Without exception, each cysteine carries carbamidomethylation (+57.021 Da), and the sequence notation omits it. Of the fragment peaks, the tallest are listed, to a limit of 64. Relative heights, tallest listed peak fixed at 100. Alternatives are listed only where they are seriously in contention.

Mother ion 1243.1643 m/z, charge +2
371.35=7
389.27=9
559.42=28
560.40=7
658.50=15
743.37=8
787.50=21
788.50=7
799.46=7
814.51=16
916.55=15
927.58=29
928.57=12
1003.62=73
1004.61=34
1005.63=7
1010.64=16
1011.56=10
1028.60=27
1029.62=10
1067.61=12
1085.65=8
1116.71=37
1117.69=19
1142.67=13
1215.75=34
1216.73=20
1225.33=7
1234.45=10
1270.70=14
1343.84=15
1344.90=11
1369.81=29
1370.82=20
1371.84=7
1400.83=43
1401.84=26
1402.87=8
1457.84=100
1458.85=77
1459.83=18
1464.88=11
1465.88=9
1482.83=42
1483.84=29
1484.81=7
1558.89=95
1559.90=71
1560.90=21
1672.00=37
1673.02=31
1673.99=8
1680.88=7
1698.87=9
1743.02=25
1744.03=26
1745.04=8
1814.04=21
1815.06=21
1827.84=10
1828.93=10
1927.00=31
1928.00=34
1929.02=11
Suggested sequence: AMLQDIAALTGGQVISEEVGLELK (near certain)
PTMs: none
Elemental formula: C108H185N27O37S
Bond coverage: 14 of 23
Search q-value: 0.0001
Annotated peaks: y(3)-H2O 371.35, y(3) 389.27, y(5) or b(5) 559.42, y(6) 658.50, b(7) 743.37, y(7) 787.50, y(7) 13C 788.50, b(8) 814.51, y(8) 916.55, b(9) 927.58, b(9) 13C 928.57, y(9) 1003.62, y(9) 13C 1004.61, b(10)-H2O 1010.64, b(10) 1028.60, b(10) 13C 1029.62, b(11)-H2O 1067.61, b(11) 1085.65, y(10) 1116.71, y(10) 13C 1117.69, b(12) 1142.67, y(11) 1215.75, y(11) 13C 1216.73, precursor-H2O++ 1234.45, b(13) 1270.70, y(12) 1343.84, y(12) 13C 1344.90, b(14) 1369.81, b(14) 13C 1370.82, y(13) 1400.83, y(13) 13C 1401.84, y(14) 1457.84, y(14) 13C 1458.85, b(15)-H2O 1464.88, b(15) 1482.83, b(15) 13C 1483.84, y(15) 1558.89, y(15) 13C 1559.90, y(16) 1672.00, y(16) 13C 1673.02, b(17)-H2O 1680.88, b(17) 1698.87, y(17) 1743.02, y(17) 13C 1744.03, y(18) 1814.04, y(18) 13C 1815.06, b(18) 1827.84, b(18) 13C 1828.93, y(19) or b(19) 1927.00

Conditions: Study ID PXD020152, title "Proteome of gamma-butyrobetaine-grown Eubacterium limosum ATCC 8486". The sample originates from Eubacterium limosum. Cells lysed (RIPA, urea/thiourea), TCA precipitated, reduced, alkylated, trypsin digested; online 2D LC (high-pH C18 in 8 fractions, then low-pH C18) on Orbitrap Fusion, data-dependent MS/MS. Experimental condition: strain: ATCC 8486; genome: CP019962.1; material: cells; treatment: gamma-butyrobetaine as growth substrate; dose: 50 mM; medium: defined anaerobic low salt medium. Proteins were cut into peptides with trypsin. Source instrument: Orbitrap Fusion. MS2 resolution: low (0.5 m/z tolerance).